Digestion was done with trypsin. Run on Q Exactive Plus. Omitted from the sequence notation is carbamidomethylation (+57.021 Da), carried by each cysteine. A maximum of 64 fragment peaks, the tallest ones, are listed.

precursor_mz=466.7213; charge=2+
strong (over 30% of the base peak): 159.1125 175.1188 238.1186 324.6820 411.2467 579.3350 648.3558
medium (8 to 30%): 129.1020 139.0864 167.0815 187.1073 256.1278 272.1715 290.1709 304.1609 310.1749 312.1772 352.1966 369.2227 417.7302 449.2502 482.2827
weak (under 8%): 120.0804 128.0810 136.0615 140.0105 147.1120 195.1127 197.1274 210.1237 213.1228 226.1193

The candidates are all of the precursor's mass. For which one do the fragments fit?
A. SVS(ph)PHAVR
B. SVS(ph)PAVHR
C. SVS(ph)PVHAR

Choose B, SVS(ph)PAVHR. Tally of matched b and y ions: 5 for A, 7 for B and 5 for C.

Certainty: 99%
Ions assigned: a2 at 159.11, y1 at 175.12, b2 at 187.11, b3-H3PO4 at 256.13, y5^2 at 290.17, y2 at 312.18, y6-H3PO4^2 at 324.68, y3 at 411.25, precursor-H3PO4^2 at 417.73, y4 at 482.28, y5 at 579.34, y6-H3PO4 at 648.36